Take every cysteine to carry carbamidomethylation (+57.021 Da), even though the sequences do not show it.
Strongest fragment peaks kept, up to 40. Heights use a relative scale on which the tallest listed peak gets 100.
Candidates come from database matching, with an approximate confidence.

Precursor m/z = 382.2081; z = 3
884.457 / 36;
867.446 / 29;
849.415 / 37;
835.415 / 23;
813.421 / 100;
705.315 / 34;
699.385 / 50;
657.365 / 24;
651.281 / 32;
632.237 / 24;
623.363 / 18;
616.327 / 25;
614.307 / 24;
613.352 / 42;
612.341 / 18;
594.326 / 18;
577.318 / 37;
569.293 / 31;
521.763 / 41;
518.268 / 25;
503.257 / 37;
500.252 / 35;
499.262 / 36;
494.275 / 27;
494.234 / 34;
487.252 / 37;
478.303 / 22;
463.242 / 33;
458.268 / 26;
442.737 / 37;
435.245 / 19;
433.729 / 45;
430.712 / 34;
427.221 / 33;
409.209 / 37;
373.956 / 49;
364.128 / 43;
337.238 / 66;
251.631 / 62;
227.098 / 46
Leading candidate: FIANSLHTNK (near certain)
Theoretical neutral mass: 1143.6037 Da
Error: -1.0 ppm
Share of listed intensity explained: 26%
Organism: Candidatus Lokiarchaeum
Neutral mass: 1143.602 Da
Explained peaks: {"433.729": "b8-H2O++", "442.737": "b8++", "499.262": "y4", "594.326": "y5-H2O", "612.341": "y5", "699.385": "y6", "813.421": "y7", "867.446": "b8-NH3", "884.457": "b8"}

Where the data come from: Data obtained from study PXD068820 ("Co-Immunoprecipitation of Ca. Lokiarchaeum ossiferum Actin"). Sample from Candidatus Lokiarchaeum ossiferum. Experimental condition: material: formaldehyde-crosslinked cell lysate; treatment: anti-Lokiactin antibody pull-down; extract: immunoprecipitation, on-bead digest. The sample was digested using trypsin. Note that the instrument was timsTOF HT.